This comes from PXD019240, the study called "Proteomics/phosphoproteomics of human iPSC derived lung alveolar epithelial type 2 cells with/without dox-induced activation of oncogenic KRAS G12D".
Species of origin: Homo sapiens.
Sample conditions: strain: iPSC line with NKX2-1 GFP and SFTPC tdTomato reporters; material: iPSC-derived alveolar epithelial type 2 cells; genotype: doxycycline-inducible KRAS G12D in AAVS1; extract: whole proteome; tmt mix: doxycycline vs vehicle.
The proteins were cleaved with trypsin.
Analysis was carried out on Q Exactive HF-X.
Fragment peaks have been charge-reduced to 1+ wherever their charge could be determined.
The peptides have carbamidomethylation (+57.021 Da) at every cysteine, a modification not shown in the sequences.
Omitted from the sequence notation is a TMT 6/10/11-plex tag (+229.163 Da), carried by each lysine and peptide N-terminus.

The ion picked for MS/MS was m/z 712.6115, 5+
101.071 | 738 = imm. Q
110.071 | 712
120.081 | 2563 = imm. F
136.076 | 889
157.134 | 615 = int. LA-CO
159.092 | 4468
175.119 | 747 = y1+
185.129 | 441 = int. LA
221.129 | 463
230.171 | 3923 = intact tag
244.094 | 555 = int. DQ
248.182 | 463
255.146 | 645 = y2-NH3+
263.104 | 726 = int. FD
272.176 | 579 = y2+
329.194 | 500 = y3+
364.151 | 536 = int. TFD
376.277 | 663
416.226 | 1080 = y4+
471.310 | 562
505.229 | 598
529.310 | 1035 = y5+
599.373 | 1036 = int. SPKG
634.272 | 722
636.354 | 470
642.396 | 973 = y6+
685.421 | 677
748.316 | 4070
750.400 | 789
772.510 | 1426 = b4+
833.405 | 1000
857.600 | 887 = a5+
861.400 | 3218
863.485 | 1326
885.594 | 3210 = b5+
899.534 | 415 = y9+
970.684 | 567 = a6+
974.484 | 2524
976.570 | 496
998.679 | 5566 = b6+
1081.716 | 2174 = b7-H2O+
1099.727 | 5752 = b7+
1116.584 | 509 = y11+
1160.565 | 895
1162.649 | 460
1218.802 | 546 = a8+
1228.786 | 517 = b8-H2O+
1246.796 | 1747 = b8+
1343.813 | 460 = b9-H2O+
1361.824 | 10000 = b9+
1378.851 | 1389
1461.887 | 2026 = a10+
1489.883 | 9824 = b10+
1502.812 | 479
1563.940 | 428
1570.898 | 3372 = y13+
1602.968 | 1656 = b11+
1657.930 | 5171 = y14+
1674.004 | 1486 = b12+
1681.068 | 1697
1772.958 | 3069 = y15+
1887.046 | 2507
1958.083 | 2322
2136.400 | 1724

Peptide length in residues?
28 residues in total.

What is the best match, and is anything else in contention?
AGGKILTFDQLALDSPKGCGTVLLSGPR
Conf.: 0.99